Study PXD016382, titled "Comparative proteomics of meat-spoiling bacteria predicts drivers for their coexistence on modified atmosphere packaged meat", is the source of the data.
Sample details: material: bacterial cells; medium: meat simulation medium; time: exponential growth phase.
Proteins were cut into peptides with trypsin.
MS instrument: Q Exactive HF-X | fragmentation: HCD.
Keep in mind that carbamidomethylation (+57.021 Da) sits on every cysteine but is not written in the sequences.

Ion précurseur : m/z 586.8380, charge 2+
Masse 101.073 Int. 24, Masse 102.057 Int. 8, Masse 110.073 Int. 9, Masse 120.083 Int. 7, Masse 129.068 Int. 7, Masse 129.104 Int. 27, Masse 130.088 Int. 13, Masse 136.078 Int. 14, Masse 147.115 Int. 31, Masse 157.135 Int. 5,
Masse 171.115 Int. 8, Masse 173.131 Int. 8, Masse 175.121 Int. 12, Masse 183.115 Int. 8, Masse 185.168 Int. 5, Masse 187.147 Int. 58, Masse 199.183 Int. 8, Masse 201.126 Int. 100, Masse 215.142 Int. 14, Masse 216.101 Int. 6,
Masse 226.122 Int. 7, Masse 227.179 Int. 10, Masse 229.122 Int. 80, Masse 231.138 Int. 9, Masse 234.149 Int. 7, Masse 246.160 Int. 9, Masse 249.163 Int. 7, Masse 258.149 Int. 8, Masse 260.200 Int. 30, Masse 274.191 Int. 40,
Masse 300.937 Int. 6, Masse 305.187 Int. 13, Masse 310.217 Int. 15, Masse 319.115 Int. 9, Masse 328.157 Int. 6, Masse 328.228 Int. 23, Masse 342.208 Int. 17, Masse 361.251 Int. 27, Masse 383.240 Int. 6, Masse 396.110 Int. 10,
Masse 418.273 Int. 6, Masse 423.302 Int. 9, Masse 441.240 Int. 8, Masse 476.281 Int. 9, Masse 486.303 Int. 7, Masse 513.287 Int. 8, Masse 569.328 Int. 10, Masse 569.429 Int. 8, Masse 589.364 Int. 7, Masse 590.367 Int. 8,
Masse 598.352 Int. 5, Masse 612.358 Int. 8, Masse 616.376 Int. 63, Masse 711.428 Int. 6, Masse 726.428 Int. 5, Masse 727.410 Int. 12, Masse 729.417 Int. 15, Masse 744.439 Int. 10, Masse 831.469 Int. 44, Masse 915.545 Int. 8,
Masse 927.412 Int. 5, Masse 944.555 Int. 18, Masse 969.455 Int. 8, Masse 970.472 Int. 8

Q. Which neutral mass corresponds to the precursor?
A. 1171.661 Da. Working: subtract the proton mass 1.00728 from the m/z, then multiply by 2.

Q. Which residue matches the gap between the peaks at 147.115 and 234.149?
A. Between the peaks lies a gap of 87.034, matching serine (S), for which the residue mass is 87.032.

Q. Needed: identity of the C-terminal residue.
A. The residue is lysine (K).

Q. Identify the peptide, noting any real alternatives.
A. DLLSQPTIASK (99%)

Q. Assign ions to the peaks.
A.
- imm(Q), 101.07
- y1-H2O, 129.10
- y1-NH3, 130.09
- y1, 147.12
- int(TI-CO), 187.15
- int(LL-CO), 199.18
- a2, 201.13
- int(TI), 215.14
- int(SQ), 216.10
- int(QP), 226.12
- int(LL), 227.18
- b2, 229.12
- y2, 234.15
- y3, 305.19
- b3, 342.21
- y4, 418.27
- y6, 616.38
- y7-H2O, 726.43
- y7-NH3, 727.41
- y7, 744.44
- y8, 831.47
- y9, 944.56

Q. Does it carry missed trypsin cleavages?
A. No site was missed.

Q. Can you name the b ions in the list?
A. b2 and b3.

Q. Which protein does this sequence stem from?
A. Phosphoribosylformylglycinamidine synthase subunit PurL (purL, A0A1D2LE28, Brochothrix thermosphacta), residues 415 to 425.

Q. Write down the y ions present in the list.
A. y1, y2, y3, y4, y6, y7, y8 and y9.